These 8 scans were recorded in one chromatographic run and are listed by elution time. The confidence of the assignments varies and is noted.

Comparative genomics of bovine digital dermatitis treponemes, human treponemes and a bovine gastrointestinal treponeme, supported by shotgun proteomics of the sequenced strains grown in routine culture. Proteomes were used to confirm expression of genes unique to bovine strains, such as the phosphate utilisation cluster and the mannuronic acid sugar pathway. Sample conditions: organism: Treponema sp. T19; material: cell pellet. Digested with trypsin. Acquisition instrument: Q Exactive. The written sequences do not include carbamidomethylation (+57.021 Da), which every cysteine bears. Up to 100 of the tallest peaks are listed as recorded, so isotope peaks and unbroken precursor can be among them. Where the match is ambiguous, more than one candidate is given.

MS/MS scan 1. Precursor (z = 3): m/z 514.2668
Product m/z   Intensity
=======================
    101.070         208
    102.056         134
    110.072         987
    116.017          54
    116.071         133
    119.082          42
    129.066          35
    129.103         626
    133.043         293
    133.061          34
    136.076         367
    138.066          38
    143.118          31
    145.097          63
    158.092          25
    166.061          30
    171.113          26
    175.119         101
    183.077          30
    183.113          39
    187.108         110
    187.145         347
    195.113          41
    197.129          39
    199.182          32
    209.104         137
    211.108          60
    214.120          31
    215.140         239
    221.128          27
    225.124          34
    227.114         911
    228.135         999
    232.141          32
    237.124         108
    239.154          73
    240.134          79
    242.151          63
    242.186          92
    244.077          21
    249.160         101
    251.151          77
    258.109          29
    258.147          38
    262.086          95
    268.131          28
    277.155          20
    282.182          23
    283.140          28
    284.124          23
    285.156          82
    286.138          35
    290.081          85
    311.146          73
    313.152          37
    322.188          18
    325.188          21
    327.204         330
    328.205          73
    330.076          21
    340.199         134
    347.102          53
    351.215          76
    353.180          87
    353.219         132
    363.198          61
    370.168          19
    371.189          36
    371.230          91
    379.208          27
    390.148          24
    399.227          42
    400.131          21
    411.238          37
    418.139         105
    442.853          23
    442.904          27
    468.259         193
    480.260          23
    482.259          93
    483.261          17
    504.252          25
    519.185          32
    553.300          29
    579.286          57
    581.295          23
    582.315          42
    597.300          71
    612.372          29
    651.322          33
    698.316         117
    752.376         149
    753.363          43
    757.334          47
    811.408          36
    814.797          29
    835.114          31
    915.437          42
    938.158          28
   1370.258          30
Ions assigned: 101.070 Q immonium; 102.056 E immonium; 110.072 H immonium; 133.043 C(cam) immonium; 209.104 y2-H2O+; 227.114 y2+; 242.151 GAI internal; 242.186 b2+; 258.109 EGA internal; 322.188 y3-H2O+; 340.199 y3+; 347.102 CEG internal; 353.219 b3-H2O+; 370.168 y7-H2O++; 371.230 b3+; 379.208 GAIH internal; 411.238 y4+; 418.139 CEGA internal; 468.259 y5+; 579.286 y6-H2O+; 597.300 y6+; 612.372 b5+; 757.334 y7+
Proposed peptide: IKELQATCEGAIHA
Confidence: very strong, 99%
Mods: only the fixed ones
Precursor error: +4.6 ppm
Bond coverage: 9 of 13
Protein match: Cyclic nucleotide-binding domain-containing protein (HMPREF9195_00483, A0AA87NUK1)
Measured neutral mass: 1539.779 Da

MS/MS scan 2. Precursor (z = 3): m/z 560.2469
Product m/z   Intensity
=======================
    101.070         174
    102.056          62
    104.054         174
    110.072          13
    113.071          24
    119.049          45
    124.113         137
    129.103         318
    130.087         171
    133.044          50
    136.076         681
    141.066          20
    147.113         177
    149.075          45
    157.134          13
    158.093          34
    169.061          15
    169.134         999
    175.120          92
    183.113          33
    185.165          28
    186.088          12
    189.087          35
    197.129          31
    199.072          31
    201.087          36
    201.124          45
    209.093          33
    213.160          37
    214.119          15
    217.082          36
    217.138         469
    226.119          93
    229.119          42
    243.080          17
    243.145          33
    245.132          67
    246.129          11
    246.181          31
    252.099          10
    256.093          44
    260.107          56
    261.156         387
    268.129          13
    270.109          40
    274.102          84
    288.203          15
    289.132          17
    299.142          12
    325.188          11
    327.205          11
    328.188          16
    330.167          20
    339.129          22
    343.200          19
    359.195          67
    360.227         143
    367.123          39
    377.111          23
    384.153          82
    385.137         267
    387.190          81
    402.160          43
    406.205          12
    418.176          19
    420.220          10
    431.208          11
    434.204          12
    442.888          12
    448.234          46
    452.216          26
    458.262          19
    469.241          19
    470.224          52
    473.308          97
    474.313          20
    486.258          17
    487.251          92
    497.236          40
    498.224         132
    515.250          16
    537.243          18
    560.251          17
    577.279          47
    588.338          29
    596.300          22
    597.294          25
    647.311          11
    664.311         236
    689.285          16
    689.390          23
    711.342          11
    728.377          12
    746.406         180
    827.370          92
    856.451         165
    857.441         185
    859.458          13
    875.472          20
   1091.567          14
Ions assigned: 102.056 E immonium; 133.044 a1+; 136.076 Y immonium; 158.093 y1-NH3+; 175.120 y1+; 288.203 y2+; 289.132 b2+; 418.176 b3+; 431.208 y3-NH3+; 448.234 y3+; 577.279 y4+; 664.311 y5+; 689.285 b6+; 827.370 y6+
Proposed peptide: CKEAAEYYSECLR
Confidence: very strong, 99%
Mods: only the fixed ones
Precursor error: +3.7 ppm
Bond coverage: 9 of 12
Protein match: Tetratricopeptide repeat protein (HMPREF9195_00105, A0AA87NNY9)
Measured neutral mass: 1677.719 Da

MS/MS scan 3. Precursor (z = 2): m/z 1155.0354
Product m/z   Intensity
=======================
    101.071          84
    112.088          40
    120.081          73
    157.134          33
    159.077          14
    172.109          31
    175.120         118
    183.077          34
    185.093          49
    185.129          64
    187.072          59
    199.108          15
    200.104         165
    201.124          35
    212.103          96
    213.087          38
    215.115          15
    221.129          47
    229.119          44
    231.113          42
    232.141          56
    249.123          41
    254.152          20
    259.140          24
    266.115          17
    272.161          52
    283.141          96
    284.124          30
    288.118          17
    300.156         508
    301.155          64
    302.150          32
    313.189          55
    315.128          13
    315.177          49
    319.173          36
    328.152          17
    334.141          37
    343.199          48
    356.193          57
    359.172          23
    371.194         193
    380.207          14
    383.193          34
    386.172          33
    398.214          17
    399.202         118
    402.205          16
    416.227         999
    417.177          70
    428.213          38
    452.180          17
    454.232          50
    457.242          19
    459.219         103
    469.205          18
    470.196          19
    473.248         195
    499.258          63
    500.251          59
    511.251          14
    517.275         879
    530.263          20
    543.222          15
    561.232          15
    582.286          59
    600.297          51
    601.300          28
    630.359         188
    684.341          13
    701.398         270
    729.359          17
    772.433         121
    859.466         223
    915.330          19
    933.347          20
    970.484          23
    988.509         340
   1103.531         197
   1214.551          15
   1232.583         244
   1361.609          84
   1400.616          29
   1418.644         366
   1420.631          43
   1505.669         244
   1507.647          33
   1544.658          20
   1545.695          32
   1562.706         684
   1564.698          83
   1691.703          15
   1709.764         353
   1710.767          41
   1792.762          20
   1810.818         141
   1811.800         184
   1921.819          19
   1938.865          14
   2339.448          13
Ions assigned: 101.071 Q immonium; 112.088 R-NH3 immonium; 120.081 F immonium; 157.134 IA-CO internal; 159.077 a2+; 172.109 AQ-CO internal; 175.120 y1+; 185.093 PS internal; 185.129 IA internal; 187.072 b2+; 199.108 TP internal; 200.104 AQ internal; 201.124 DI-CO internal; 215.115 y2-NH3+; 221.129 TF-CO internal; 229.119 DI internal; 231.113 TF-H2O internal; 232.141 y2+; 249.123 TF internal; 272.161 a3+; 288.118 ESA internal; 300.156 b3+; 302.150 y3-NH3+; 313.189 IAQ internal; 319.173 y3+; 343.199 a4+; 371.194 b4+; 398.214 y4-H2O+; 399.202 y4-NH3+; 416.227 y4+; 428.213 DIAQ internal; 499.258 b5+; 500.251 y5-NH3+; 517.275 y5+; 582.286 b6-H2O+; 600.297 b6+; 601.300 b6+ M+1; 630.359 y6+; 701.398 y7+; 729.359 b7-H2O+; 772.433 y8+; 859.466 y9+; 988.509 y10+; 1103.531 y11+; 1232.583 y12+; 1361.609 y13+; 1418.644 y14+; 1505.669 y15+; 1562.706 y16+; 1709.764 y17+; 1710.767 y17+ M+1; 1810.818 y18+; 1938.865 y19+
Proposed peptide: ADIAQTFGSGEEDESAAITPSGR
Confidence: very strong, 99%
Mods: none
Precursor error: +4.6 ppm
Bond coverage: 21 of 22
Protein match: Cytoplasmic filament protein A (HMPREF9195_01618, A0AA87TEN0)
Measured neutral mass: 2308.056 Da

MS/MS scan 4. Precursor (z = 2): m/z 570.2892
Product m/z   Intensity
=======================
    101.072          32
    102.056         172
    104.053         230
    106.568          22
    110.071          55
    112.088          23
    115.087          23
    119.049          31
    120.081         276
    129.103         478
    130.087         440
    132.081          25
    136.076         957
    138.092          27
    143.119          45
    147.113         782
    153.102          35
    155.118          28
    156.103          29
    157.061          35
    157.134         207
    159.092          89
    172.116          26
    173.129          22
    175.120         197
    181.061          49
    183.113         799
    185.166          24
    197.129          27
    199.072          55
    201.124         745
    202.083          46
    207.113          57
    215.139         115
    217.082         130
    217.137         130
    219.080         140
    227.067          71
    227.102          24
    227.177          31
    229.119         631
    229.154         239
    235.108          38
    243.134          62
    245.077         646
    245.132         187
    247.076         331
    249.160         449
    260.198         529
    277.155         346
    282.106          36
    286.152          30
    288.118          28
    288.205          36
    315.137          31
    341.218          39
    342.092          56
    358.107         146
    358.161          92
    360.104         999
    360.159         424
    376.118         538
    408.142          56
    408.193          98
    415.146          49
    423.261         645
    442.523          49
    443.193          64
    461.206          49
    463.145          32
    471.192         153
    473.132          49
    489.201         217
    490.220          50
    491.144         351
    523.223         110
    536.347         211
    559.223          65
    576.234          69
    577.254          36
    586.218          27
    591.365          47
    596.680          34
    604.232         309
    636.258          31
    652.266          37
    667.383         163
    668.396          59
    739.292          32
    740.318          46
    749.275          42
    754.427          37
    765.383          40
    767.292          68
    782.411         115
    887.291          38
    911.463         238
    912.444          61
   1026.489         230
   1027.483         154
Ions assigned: 102.056 E immonium; 104.053 M immonium; 129.103 y1-H2O+; 130.087 y1-NH3+; 136.076 Y immonium; 147.113 y1+; 201.124 a2+; 229.119 b2+; 260.198 y2+; 342.092 DED-H2O internal; 358.107 EDM-H2O internal; 358.161 b3+; 360.104 DED internal; 360.159 DML internal; 376.118 EDM internal; 408.193 MLY internal; 423.261 y3+; 489.201 EDML internal; 491.144 DEDM internal; 523.223 DMLY internal; 536.347 y4+; 576.234 a5+; 586.218 b5-H2O+; 604.232 b5+; 667.383 y5+; 765.383 y6-NH3+; 782.411 y6+; 911.463 y7+; 1026.489 y8+
Proposed peptide: LDEDMLYIK
Confidence: very strong, 99%
Mods: none
Precursor error: +5.1 ppm
Bond coverage: 8 of 8
Protein match: Large ribosomal subunit protein uL22 (rplV, A0AA87NNP3)
Measured neutral mass: 1138.564 Da

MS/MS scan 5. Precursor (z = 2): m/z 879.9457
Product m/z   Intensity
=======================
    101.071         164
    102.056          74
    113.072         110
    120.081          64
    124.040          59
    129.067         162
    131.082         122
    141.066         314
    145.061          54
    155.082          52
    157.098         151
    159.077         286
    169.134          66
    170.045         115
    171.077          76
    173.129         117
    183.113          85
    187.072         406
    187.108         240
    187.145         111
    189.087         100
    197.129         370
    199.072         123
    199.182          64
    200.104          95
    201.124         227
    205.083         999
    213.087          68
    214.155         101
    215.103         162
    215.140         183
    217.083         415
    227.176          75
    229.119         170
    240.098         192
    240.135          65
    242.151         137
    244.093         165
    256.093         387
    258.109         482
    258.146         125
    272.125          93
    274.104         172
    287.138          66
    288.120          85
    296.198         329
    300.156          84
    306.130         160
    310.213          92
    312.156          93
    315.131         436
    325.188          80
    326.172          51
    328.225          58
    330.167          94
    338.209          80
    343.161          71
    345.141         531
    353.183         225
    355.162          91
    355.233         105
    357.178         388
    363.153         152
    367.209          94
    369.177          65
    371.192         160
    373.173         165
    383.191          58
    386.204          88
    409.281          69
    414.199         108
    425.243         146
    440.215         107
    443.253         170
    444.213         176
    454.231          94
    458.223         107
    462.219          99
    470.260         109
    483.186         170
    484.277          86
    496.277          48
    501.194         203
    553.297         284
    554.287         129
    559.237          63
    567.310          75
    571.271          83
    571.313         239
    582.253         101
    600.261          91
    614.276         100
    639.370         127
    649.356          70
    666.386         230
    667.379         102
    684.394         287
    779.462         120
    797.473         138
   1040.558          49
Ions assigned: 101.071 Q immonium; 102.056 E immonium; 187.072 y2-H2O+; 187.145 a2+; 197.129 b2-H2O+; 200.104 GAA internal; 205.083 y2+; 215.140 b2+; 240.098 EGA-H2O internal; 240.135 VGT-H2O internal; 244.093 GEG internal; 256.093 GTD-H2O internal; 258.109 EGA internal; 258.146 VGT internal; 272.125 DVG internal; 274.104 GTD internal; 288.120 y3-H2O+; 296.198 b3-H2O+; 300.156 LGE internal; 306.130 y3+; 312.156 TVE-H2O internal; 315.131 GEGA internal; 330.167 TVE internal; 343.161 ADVG internal; 345.141 y4-H2O+; 353.183 EQL-H2O internal; 355.233 QLL internal; 357.178 VEQ internal; 363.153 y4+; 371.192 EQL internal; 373.173 DVGT internal; 425.243 b4-H2O+; 443.253 b4+; 444.213 y5-H2O+; 458.223 TVEQ internal; 462.219 y5+; 470.260 VEQL internal; 484.277 EQLL internal; 553.297 b5-H2O+; 554.287 b5-NH3+; 559.237 y6-H2O+; 571.313 b5+; 666.386 b6-H2O+; 667.379 b6-NH3+; 684.394 b6+; 779.462 b7-H2O+; 797.473 b7+; 1040.558 b10+
Proposed peptide: LTVEQLLGEGAADVGTDA
Confidence: very strong, 99%
Mods: none
Precursor error: +4.8 ppm
Bond coverage: 10 of 17
Protein match: Trigger factor (tig, A0AA87TGH7)
Measured neutral mass: 1757.877 Da

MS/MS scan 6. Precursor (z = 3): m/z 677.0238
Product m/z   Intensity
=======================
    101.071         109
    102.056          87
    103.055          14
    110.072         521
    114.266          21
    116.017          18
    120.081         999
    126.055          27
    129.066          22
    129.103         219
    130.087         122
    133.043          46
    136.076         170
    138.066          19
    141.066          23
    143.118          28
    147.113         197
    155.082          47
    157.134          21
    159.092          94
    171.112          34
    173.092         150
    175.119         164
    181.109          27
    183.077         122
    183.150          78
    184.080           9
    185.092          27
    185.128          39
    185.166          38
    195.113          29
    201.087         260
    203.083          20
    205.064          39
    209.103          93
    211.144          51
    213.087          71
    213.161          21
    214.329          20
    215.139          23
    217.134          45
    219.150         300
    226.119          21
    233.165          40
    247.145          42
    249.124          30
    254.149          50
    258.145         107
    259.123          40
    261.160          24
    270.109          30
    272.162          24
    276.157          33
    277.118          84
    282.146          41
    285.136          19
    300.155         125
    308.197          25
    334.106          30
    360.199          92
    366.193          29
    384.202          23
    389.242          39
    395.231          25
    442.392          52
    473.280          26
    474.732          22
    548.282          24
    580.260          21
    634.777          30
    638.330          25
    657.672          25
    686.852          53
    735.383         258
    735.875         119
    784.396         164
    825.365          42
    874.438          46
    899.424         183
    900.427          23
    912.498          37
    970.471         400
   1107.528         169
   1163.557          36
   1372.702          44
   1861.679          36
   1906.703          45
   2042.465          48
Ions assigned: 101.071 Q immonium; 102.056 a1+; 120.081 F immonium; 129.103 y1-H2O+; 130.087 y1-NH3+; 147.113 y1+; 173.092 a2+; 183.077 b2-H2O+; 184.080 b2-H2O+ M+1; 201.087 b2+; 258.145 y2-H2O+; 272.162 a3+; 276.157 y2+; 282.146 b3-H2O+; 300.155 b3+; 308.197 PPL internal; 389.242 y3+; 395.231 b4-H2O+; 638.330 y11++; 686.852 y12++; 735.383 y13++; 1372.702 y12+
Proposed peptide: EAVLFPPLSADDEKQLEK
Confidence: strong, 90%
Mods: none
Precursor error: +4.0 ppm
Bond coverage: 8 of 17
Protein match: C-terminal processing peptidase (HMPREF9195_00595, A0AA87NSE1)
Measured neutral mass: 2028.050 Da

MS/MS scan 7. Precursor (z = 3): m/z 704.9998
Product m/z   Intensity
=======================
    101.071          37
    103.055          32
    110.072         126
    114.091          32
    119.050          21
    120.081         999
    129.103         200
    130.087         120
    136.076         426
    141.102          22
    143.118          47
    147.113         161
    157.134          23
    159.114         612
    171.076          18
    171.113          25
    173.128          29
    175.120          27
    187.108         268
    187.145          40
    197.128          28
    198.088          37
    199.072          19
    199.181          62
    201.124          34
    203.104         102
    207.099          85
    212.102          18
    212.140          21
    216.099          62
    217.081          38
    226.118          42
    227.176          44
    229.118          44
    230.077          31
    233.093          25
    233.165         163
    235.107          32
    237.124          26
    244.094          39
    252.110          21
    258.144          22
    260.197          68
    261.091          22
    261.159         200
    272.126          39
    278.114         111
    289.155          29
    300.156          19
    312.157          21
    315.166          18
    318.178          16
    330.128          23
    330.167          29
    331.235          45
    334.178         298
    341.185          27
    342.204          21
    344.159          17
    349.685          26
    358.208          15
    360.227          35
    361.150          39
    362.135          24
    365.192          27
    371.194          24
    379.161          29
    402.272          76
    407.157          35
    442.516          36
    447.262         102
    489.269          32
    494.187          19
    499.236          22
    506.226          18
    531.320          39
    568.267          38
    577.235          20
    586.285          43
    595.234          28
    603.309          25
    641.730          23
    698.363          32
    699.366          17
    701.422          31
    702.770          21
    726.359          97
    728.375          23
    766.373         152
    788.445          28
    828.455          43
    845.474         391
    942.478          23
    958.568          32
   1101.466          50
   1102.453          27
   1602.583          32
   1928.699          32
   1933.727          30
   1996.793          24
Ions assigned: 110.072 H immonium; 120.081 F immonium; 129.103 y1-H2O+; 130.087 y1-NH3+; 136.076 Y immonium; 147.113 y1+; 261.159 y2+; 334.178 a3+; 344.159 b3-H2O+; 360.227 y3+; 365.192 IHN internal; 407.157 YNE internal; 489.269 y4+; 499.236 b4+; 506.226 VYNE internal; 586.285 y5-NH3+; 603.309 y5+; 698.363 a6+; 699.366 a6+ M+1; 726.359 b6+; 766.373 y6+; 1101.466 b9+
Proposed peptide: M[Oxidation]TIHNLMEDFVYNEVNK
Confidence: strong, 95%
Mods: oxidation on M1
Precursor error: +5.7 ppm
Bond coverage: 9 of 16
Protein match: Late competence development protein ComFB (HMPREF9195_02176, A0AA87NK69)
Measured neutral mass: 2111.978 Da

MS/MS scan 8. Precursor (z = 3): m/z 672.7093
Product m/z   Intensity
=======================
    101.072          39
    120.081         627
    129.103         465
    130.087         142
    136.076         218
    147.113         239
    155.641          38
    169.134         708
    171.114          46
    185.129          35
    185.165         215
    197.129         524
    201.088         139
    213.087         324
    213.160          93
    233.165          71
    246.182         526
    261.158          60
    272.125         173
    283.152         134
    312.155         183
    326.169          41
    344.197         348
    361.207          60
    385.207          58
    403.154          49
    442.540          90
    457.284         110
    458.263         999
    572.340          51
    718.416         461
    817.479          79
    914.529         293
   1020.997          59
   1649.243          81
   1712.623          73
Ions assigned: 120.081 F immonium; 129.103 y1-H2O+; 130.087 y1-NH3+; 147.113 y1+; 169.134 VP-CO internal; 171.114 LG internal; 185.129 IA internal; 185.165 a2+; 197.129 VP internal; 201.088 AE internal; 213.087 PD internal; 213.160 b2+; 233.165 FL-CO internal; 246.182 y2+; 261.158 FL internal; 272.125 AEA internal; 312.155 PDV internal; 326.169 LPD internal; 344.197 PVF internal; 361.207 y3+; 385.207 IAEA internal; 457.284 PVFL internal; 458.263 y4+; 718.416 y6+; 817.479 y7+; 914.529 y8+
Proposed peptide: VIAEAFSDLGVPVFLPDVK
Confidence: moderate, 80%
Close rivals: VLAEAFSDLGVPVFLPDVK, very weak, 10%
Measured neutral mass: 2015.106 Da